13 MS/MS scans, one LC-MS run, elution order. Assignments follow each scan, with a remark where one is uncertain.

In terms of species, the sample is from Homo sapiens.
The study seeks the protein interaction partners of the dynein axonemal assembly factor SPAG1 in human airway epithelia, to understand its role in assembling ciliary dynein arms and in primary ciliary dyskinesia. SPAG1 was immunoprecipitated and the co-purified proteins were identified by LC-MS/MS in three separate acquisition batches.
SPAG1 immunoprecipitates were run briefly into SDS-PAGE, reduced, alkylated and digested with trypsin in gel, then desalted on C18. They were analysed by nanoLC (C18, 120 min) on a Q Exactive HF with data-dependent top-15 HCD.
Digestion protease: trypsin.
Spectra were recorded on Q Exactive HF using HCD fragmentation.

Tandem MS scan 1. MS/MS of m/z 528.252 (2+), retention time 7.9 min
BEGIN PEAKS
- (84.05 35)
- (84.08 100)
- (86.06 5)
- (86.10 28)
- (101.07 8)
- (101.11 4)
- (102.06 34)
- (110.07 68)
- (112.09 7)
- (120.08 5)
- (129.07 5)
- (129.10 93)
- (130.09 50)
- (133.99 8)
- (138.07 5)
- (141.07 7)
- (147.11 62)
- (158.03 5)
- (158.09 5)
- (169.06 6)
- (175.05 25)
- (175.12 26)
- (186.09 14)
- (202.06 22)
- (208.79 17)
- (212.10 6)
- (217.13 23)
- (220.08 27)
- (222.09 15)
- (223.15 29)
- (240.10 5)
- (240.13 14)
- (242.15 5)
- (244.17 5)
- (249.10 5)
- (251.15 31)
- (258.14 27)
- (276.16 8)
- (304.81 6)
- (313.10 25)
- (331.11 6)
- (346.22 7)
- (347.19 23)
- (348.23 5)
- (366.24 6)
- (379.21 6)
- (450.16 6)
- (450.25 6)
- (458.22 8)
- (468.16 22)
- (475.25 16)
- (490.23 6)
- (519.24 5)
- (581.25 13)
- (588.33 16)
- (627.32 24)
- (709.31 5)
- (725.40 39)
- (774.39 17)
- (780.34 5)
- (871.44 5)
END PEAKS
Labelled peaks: 147.11 y1 +K | 276.16 y2 +E | 347.19 y3 +A | 475.25 y4 +Q | 588.33 y5 +L | 725.40 y6 +H | 331.11 b2 +[Acetyl]-C[Carbamidomethyl]Q | 468.16 b3 +H | 581.25 b4 +L | 709.31 b5 +Q | 780.34 b6 +A | 129.10 y1-H2O | 130.09 y1-NH3 | 258.14 y2-H2O | 458.22 y4-NH3 | 313.10 b2-H2O | 450.16 b3-H2O | 175.05 a1 | 519.24 prec-H2O 2+ | 223.15 int(HL-CO) | 242.15 int(LQ) | 251.15 int(HL) | 379.21 int(QHL) | 450.25 int(HLQA) | 84.05 imm(E-H2O) | 84.08 imm(K-NH3) | 86.10 imm(L/I) | 101.07 imm(Q) | 101.11 imm(K) | 102.06 imm(E) | 110.07 imm(H)
Sequence: [Acetyl]-C[Carbamidomethyl]QHLQAEK
Probability correct: 0.85
Alternatives: nothing close
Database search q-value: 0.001

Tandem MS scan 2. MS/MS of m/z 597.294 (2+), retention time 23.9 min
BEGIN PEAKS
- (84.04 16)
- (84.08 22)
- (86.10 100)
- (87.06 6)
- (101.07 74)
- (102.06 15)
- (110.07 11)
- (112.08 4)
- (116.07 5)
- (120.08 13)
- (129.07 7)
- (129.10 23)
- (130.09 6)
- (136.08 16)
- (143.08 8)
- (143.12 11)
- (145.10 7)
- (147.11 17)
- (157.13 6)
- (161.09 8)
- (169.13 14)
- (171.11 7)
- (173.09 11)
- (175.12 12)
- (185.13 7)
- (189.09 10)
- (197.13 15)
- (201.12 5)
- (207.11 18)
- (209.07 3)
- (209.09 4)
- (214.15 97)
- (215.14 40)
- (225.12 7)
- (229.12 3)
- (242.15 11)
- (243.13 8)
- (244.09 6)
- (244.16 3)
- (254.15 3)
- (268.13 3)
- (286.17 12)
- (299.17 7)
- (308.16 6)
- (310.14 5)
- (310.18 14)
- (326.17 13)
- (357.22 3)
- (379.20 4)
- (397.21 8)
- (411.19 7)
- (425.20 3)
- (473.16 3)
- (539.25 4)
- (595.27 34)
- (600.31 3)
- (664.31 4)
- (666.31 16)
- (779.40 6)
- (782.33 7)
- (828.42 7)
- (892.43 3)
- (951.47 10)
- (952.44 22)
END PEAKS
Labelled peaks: 147.11 y1 +K | 310.18 y2 +Y | 425.20 y3 +D | 539.25 y4 +N | 782.33 y6 +NE | 952.44 y8 +GL | 129.07 b1 +[Carbamidomethyl]-A | 242.15 b2 +L | 299.17 b3 +G | 129.10 y1-H2O | 130.09 y1-NH3 | 101.07 a1 | 214.15 a2 | 143.12 int(LG-CO) | 171.11 int(LG) | 244.09 int(NE) | 473.16 int(NEND) | 84.04 imm(E-H2O) | 84.08 imm(K-NH3) | 86.10 imm(L/I) | 87.06 imm(N) | 102.06 imm(E) | 136.08 imm(Y)
Sequence: [Carbamidomethyl]-ALGLNENDYK
Probability correct: 0.70
Alternatives: nothing close

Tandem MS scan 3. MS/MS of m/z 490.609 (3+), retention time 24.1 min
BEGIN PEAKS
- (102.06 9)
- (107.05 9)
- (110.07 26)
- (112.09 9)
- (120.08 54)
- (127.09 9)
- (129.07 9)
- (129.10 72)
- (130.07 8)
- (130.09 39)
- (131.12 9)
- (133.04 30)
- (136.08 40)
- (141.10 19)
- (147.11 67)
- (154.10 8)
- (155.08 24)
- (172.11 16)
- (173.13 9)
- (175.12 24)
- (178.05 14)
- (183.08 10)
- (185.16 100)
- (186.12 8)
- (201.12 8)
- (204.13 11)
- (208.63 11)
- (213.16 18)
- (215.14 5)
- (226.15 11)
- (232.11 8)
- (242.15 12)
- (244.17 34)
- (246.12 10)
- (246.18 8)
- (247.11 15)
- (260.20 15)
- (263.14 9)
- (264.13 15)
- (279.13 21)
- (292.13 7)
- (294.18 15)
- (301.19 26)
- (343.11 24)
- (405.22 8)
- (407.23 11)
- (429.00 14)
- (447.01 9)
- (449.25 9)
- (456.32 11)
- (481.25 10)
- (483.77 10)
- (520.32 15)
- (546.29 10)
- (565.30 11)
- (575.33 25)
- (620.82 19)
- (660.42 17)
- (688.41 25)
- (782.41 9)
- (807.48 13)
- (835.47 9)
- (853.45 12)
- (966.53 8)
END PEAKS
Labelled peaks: 147.11 y1 +K | 244.17 y2 +P | 782.41 y7 | 853.45 y8 +A | 966.53 y9 +L | 483.77 y9 2+ | 565.30 y10 2+ +Y | 213.16 b2 +VI | 688.41 b6 | 129.10 y1-H2O | 130.09 y1-NH3 | 226.15 y2-H2O | 620.82 y11-NH3 2+ | 185.16 a2 | 110.07 imm(H) | 136.08 imm(Y)
Sequence: VIQYLAH[Carbamidomethyl]VASSPK
Probability correct: 0.30
Alternatives: nothing close

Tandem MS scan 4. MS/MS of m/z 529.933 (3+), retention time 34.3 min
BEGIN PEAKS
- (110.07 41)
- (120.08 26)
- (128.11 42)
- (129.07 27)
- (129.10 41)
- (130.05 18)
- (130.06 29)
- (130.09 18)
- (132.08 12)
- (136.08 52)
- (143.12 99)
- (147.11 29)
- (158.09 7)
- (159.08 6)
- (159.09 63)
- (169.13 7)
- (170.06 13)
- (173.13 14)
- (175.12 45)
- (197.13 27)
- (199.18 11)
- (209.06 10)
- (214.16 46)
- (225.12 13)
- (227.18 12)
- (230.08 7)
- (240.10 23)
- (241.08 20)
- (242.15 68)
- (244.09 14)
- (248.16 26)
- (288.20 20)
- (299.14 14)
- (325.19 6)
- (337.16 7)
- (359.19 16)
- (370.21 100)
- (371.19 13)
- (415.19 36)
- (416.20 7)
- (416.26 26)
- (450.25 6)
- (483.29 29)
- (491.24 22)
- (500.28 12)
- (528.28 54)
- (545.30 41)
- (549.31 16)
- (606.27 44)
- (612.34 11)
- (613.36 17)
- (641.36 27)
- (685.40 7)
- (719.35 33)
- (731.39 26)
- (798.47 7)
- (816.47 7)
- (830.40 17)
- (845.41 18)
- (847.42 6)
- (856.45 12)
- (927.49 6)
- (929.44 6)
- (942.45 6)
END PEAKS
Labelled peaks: 147.11 y1 +K | 248.16 y2 +T | 491.24 y4 +NE | 606.27 y5 +D | 719.35 y6 +L | 847.42 y7 +Q | 242.15 b2 +[Carbamidomethyl]-IA | 370.21 b3 +Q | 483.29 b4 +L | 612.34 b5 +E | 129.10 y1-H2O | 130.09 y1-NH3 | 359.19 y3-H2O | 143.12 a1 | 214.16 a2 | 371.19 int(QLE)
Sequence: [Carbamidomethyl]-IAQLEEQLDNETK
Probability correct: 0.70
Alternatives: nothing close

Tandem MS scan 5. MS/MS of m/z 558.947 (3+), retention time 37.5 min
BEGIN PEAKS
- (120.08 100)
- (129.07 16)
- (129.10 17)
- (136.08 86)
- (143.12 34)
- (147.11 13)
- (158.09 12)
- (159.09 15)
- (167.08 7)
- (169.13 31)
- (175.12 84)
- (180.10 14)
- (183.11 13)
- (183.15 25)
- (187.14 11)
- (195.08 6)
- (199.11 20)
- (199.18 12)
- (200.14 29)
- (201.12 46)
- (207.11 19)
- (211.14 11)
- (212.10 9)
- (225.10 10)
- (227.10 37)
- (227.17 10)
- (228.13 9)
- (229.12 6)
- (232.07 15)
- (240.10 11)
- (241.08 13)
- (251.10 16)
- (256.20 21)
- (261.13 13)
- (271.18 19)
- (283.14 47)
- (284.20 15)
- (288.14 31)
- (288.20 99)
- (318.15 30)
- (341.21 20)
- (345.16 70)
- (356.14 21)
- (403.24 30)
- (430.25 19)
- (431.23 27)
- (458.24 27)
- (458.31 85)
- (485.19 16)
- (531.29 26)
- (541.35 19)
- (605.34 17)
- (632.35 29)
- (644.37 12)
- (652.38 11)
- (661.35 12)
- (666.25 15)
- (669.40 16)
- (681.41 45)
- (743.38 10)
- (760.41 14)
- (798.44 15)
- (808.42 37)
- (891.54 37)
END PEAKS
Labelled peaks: 175.12 y1 +R | 288.20 y2 +L | 458.31 y4 +GL | 605.34 y5 +M[Oxidation] | 288.14 b2 +[Carbamyl]-IM | 345.16 b3 +G | 458.24 b4 +I | 158.09 y1-NH3 | 271.18 y2-NH3 | 541.35 y5-CH4SO | 669.40 y6-CH4SO | 798.44 y7-CH4SO | 129.10 a1 | 430.25 a4 | 284.20 int(GLL) | 318.15 int(M[Oxidation]GL) | 356.14 int(PEE) | 431.23 int(M[Oxidation]GLL) | 485.19 int(PEEE)
Sequence: [Carbamyl]-IMGIPEEEQM[Oxidation]GLLR
Probability correct: 0.90
Alternatives: nothing close
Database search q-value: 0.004

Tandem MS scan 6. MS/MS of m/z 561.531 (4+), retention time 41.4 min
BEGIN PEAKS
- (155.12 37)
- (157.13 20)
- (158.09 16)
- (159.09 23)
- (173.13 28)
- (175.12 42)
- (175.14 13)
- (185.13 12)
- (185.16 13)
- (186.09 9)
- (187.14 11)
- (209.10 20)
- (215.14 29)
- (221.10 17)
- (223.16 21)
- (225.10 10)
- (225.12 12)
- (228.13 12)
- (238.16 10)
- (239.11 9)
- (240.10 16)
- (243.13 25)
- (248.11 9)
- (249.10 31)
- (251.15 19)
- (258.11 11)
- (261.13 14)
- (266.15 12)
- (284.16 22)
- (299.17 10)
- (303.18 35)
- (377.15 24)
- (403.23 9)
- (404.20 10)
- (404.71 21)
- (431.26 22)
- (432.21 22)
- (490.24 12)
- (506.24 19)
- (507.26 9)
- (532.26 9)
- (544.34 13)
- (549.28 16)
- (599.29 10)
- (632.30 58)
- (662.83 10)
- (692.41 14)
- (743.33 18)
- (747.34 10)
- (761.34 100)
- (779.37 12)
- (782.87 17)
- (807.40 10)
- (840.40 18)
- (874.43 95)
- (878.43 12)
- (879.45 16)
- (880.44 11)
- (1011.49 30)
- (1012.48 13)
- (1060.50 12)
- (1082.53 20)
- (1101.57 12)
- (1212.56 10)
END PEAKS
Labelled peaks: 175.12 y1 +R | 303.18 y3 +GA | 632.30 y6 +AEE | 761.34 y7 +E | 874.43 y8 +L | 1011.49 y9 +H | 506.24 y9 2+ | 1082.53 y10 +A | 662.83 y12 2+ +LE | 284.16 b2 +[Acetyl]-LQ | 549.28 b4 +QH | 158.09 y1-NH3 | 743.33 y7-H2O | 782.87 y14-NH3 2+ | 266.15 b2-H2O | 209.10 int(AH) | 215.14 int(EL-CO) | 223.16 int(HI-CO) | 225.12 int(EL-H2O) | 240.10 int(QE-H2O) | 243.13 int(EL) | 251.15 int(HI) | 258.11 int(QE)
Sequence: [Acetyl]-LQQHIQELEAHLEAEEGAR
Probability correct: 0.85
Alternatives: nothing close
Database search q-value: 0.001

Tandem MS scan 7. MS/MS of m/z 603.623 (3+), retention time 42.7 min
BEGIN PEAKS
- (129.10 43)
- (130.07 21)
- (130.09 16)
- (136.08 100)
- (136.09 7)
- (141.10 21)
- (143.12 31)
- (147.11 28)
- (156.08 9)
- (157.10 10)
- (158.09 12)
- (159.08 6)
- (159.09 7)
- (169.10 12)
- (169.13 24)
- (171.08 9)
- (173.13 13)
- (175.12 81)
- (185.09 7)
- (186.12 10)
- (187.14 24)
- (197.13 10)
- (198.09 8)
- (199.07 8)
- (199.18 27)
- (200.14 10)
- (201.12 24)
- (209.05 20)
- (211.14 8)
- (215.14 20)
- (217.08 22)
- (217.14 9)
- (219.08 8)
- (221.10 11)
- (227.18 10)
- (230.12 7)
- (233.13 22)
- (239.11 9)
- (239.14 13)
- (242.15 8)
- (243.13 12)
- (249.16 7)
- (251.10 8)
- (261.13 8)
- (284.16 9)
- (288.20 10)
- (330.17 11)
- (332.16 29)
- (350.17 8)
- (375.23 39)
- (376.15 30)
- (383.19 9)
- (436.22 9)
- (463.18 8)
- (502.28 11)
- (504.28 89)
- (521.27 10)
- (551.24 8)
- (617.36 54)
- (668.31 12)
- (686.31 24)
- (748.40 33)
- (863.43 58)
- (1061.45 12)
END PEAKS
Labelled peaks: 175.12 y1 +R | 288.20 y2 +I | 375.23 y3 +S | 504.28 y4 +E | 617.36 y5 +L | 748.40 y6 +M | 863.43 y7 +D | 436.22 b3 +[Carbamidomethyl]-YKS | 686.31 b5 +YS | 1061.45 b8 +PYD | 158.09 y1-NH3 | 332.16 b2-NH3 | 668.31 b5-H2O | 383.19 b6-H2O 2+ | 157.10 int(SP-CO) | 173.13 int(SI-CO) | 185.09 int(SP) | 199.07 int(ES-H2O) | 201.12 int(SI) | 215.14 int(LE-CO) | 217.08 int(ES) | 243.13 int(LE) | 251.10 int(SY) | 330.17 int(LES) | 463.18 int(SPYD) | 136.08 imm(Y)
Sequence: [Carbamidomethyl]-YKSYSPYDMLESIR
Probability correct: 0.60
Alternatives: YK[Carbamidomethyl]SYSPYDMLESIR (prob. 0.15)
The doubt is over which residue is modified.

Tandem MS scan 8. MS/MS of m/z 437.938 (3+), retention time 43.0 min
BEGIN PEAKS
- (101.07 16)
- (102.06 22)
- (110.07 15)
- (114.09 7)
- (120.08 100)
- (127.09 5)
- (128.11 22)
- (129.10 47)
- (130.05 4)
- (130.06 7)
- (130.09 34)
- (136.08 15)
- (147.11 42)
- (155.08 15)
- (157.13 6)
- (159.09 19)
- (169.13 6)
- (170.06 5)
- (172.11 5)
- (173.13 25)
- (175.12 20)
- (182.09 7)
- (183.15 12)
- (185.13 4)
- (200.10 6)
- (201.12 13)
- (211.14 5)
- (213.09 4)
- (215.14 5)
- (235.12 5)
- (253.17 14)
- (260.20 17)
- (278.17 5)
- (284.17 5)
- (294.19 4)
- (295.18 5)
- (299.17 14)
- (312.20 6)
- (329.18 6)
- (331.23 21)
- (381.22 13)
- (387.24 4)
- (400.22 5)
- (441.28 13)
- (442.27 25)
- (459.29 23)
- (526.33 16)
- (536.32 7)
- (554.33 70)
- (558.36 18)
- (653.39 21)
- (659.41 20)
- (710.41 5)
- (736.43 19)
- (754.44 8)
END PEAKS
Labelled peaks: 147.11 y1 +K | 260.20 y2 +L | 331.23 y3 +A | 459.29 y4 +Q | 558.36 y5 +V | 659.41 y6 +T | 312.20 b2 +[Acetyl]-LR | 554.33 b4 +LE | 653.39 b5 +V | 754.44 b6 +T | 129.10 y1-H2O | 130.09 y1-NH3 | 441.28 y4-H2O | 442.27 y4-NH3 | 294.19 b2-H2O | 295.18 b2-NH3 | 536.32 b4-H2O | 736.43 b6-H2O | 128.11 a1 | 526.33 a4 | 157.13 int(AL-CO) | 172.11 int(QA-CO) | 173.13 int(VT-CO) | 185.13 int(AL) | 200.10 int(QA) | 201.12 int(VT) | 299.17 int(VQA) | 329.18 int(TVQ) | 400.22 int(TVQA) | 101.07 imm(Q) | 102.06 imm(E)
Sequence: [Acetyl]-LRLEVTVQALK
Probability correct: 0.85
Alternatives: nothing close
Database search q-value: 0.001

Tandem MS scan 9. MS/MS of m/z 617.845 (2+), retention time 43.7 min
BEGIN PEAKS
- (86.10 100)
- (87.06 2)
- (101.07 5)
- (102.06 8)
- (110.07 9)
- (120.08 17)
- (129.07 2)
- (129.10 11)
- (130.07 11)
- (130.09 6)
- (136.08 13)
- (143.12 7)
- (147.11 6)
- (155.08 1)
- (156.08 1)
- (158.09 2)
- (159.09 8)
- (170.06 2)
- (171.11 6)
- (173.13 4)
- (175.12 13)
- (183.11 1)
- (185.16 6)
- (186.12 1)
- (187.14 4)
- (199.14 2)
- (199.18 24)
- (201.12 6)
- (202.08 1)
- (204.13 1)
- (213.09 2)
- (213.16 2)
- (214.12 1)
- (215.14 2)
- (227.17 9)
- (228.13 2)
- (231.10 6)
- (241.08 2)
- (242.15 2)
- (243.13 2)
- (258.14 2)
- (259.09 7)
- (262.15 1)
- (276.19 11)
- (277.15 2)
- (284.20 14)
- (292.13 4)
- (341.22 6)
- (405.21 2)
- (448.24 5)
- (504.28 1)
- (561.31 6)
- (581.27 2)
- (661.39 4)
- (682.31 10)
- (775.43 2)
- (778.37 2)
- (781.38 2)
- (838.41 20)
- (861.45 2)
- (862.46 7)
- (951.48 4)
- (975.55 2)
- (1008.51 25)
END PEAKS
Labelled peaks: 175.12 y1 +R | 262.15 y2 +S | 581.27 y4 +D[Carbamidomethyl]F | 682.31 y5 +T | 781.38 y6 +V | 838.41 y7 +G | 951.48 y8 +L | 1008.51 y9 +G | 227.17 b2 +LL | 284.20 b3 +G | 158.09 y1-NH3 | 199.18 a2 | 143.12 int(LG-CO) | 171.11 int(LG) | 173.13 int(VT-CO) | 183.11 int(VT-H2O) | 201.12 int(VT) | 228.13 int(GLG) | 258.14 int(GVT) | 341.22 int(LGLG) | 86.10 imm(L/I) | 120.08 imm(F)
Sequence: LLGLGVTD[Carbamidomethyl]FSR
Probability correct: 0.70
Alternatives: nothing close

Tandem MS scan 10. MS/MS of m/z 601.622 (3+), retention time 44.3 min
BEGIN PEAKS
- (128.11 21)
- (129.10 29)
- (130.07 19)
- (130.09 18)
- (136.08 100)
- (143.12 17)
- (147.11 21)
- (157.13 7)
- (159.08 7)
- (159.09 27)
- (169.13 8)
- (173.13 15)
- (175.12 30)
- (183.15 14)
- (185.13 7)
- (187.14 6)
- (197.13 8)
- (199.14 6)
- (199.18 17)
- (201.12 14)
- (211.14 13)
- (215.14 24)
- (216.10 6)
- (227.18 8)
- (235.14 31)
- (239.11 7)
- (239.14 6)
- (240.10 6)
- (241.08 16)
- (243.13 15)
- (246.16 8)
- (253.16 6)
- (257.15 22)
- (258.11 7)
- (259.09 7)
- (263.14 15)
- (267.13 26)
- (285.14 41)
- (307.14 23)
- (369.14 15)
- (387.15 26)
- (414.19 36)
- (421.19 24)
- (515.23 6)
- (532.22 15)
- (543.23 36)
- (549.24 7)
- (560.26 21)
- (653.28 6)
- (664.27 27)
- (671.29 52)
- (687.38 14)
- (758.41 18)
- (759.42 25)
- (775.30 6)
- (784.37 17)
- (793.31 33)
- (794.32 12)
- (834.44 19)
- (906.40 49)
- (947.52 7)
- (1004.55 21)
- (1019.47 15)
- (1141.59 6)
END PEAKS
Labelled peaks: 147.11 y1 +K | 307.14 y2 +C[Carbamidomethyl] | 421.19 y3 +N | 549.24 y4 +Q | 664.27 y5 +D | 793.31 y6 +E | 906.40 y7 +L | 1019.47 y8 +I | 285.14 b2 +[Acetyl]-LE | 414.19 b3 +E | 543.23 b4 +E | 671.29 b5 +Q | 784.37 b6 +I | 129.10 y1-H2O | 130.09 y1-NH3 | 532.22 y4-NH3 | 775.30 y6-H2O | 267.13 b2-H2O | 653.28 b5-H2O | 128.11 a1 | 257.15 a2 | 199.18 int(II-CO) | 215.14 int(LE-CO) | 227.18 int(II) | 240.10 int(EQ-H2O) | 241.08 int(EE-H2O) | 243.13 int(LE) | 258.11 int(EQ) | 259.09 int(EE) | 369.14 int(EEQ-H2O) | 387.15 int(EEQ)
Sequence: [Acetyl]-LEEEQIILEDQNC[Carbamidomethyl]K
Probability correct: 0.90
Alternatives: nothing close
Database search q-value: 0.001

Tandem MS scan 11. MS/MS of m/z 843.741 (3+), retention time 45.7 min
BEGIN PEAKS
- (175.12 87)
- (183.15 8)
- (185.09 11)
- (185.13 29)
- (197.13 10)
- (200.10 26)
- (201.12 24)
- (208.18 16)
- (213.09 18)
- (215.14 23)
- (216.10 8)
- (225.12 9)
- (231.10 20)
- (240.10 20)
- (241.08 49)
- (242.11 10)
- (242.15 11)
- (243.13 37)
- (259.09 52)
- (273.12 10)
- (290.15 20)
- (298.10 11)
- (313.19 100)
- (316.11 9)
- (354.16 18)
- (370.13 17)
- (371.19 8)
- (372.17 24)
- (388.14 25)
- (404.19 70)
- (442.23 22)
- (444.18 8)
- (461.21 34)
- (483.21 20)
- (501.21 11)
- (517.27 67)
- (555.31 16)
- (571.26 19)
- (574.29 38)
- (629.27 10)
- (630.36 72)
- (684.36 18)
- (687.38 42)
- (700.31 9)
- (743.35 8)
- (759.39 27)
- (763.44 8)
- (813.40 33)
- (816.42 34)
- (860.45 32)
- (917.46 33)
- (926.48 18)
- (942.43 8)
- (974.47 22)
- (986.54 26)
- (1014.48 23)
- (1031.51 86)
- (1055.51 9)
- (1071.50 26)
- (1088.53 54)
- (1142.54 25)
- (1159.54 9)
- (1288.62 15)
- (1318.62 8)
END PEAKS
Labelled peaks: 175.12 y1 +R | 290.15 y2 +D | 404.19 y3 +N | 517.27 y4 +I | 630.36 y5 +L | 759.39 y6 +E | 860.45 y7 +T | 974.47 y8 +N | 1031.51 y9 +G | 1288.62 y11 +EQ | 185.13 b2 +IA | 313.19 b3 +Q | 555.31 b5 +LE | 684.36 b6 +E | 813.40 b7 +E | 926.48 b8 +L | 1055.51 b9 +E | 273.12 y2-NH3 | 1014.48 y9-NH3 | 1142.54 y10-NH3 | 200.10 int(AQ) | 213.09 int(TE-H2O) | 215.14 int(LE-CO) | 216.10 int(NT) | 225.12 int(LE-H2O) | 231.10 int(TE) | 241.08 int(EE-H2O) | 242.15 int(QL) | 243.13 int(LE) | 259.09 int(EE) | 298.10 int(EE[Carbamidomethyl]-H2O) | 316.11 int(EE[Carbamidomethyl]) | 354.16 int(LEE-H2O) | 371.19 int(QLE) | 372.17 int(LEE) | 388.14 int(EEE) | 442.23 int(AQLE) | 501.21 int(LEEE)
Sequence: IAQLEEELEE[Carbamidomethyl]EQGNTELINDR
Probability correct: 0.40
Alternatives: IAQLEEELE[Carbamidomethyl]EEQGNTELINDR (prob. 0.15); IAQLEEELEEE[Carbamidomethyl]QGNTELINDR (prob. 0.10); IAQLEEELEEEQGNTE[Carbamidomethyl]LINDR (prob. 0.05)
The doubt is over which residue is modified.

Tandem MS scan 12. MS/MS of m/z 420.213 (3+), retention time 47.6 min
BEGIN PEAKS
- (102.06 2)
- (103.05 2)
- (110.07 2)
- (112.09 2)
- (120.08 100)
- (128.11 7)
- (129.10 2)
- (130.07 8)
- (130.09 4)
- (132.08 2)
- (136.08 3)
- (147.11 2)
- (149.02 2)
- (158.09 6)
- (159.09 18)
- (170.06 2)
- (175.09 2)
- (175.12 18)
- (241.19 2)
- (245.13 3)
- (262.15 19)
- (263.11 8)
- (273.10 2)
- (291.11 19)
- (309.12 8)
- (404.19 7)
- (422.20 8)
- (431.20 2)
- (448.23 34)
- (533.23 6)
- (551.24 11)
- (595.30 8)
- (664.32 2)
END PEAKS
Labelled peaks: 175.12 y1 +R | 262.15 y2 +S | 448.23 y3 +W | 595.30 y4 +F | 309.12 b2 +[Acetyl]-EH | 422.20 b3 +L | 551.24 b4 +E | 664.32 b5 +L | 158.09 y1-NH3 | 245.13 y2-NH3 | 431.20 y3-NH3 | 291.11 b2-H2O | 404.19 b3-H2O | 533.23 b4-H2O | 102.06 imm(E) | 110.07 imm(H) | 112.09 imm(R-NH3) | 120.08 imm(F) | 159.09 imm(W)
Sequence: [Acetyl]-EHLELFWSR
Probability correct: 0.85
Alternatives: nothing close
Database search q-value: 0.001

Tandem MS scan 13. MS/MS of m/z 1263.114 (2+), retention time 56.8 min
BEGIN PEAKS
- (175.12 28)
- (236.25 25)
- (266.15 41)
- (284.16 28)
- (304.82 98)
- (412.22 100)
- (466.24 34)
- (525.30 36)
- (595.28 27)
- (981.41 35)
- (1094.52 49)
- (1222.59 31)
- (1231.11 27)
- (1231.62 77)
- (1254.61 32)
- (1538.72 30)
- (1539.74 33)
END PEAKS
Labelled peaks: 175.12 y1 +R | 466.24 y3 +YQ | 595.28 y4 +E | 981.41 y7 +EQE | 1094.52 y8 +L | 284.16 b2 +[Acetyl]-LQ | 412.22 b3 +Q | 525.30 b4 +L | 266.15 b2-H2O | 1231.11 prec-CH4SO 2+ | 1254.61 prec-NH3 2+ | 1231.62 prec-CH4SO 2+ M+1
Sequence: [Acetyl]-LQQLFNHTM[Oxidation]FILEQEEYQR
Probability correct: 0.40
Alternatives: nothing close